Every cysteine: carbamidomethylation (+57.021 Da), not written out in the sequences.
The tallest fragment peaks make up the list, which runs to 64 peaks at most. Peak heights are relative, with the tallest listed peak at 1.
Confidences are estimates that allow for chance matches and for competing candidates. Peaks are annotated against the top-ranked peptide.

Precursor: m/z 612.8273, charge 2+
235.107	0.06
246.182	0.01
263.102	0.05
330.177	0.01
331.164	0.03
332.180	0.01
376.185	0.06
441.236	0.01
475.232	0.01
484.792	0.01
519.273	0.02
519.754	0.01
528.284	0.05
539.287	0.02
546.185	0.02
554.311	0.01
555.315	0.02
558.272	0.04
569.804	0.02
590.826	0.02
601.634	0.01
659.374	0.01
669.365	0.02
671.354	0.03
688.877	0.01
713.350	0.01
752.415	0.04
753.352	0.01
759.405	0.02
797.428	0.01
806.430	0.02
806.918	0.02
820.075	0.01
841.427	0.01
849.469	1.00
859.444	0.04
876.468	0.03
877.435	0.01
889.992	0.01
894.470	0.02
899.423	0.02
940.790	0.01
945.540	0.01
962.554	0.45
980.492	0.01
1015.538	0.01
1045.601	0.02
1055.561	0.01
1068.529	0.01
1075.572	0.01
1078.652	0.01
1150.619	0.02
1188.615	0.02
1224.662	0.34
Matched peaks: {"a2": 235.11, "y2": 246.18, "b2": 263.10, "b3": 376.19, "PK[hydroxyisobutyryl]E internal": 441.24, "y8^2": 555.32, "b5-H2O": 669.37, "y5": 752.42, "y6": 849.47, "y7": 962.55}
ID: DFLPK[hydroxyisobutyryl]EYVK (confidence 80%); DFLPKEYVK[hydroxyisobutyryl] (confidence 5%)
Protein: Talin-1 (Tln1, P26039)
Measured neutral mass: 1223.640 Da

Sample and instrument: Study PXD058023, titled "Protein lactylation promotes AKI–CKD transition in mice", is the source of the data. This sample is of Mus musculus origin. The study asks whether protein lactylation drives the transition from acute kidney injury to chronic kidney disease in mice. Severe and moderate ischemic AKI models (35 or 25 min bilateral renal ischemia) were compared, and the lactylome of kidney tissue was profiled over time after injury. The sample: material: kidney. Digestion was done with trypsin. MS instrument: timsTOF Pro. The peak lists were processed by MaxQuant, which moves fragments of known charge to their 1+ m/z.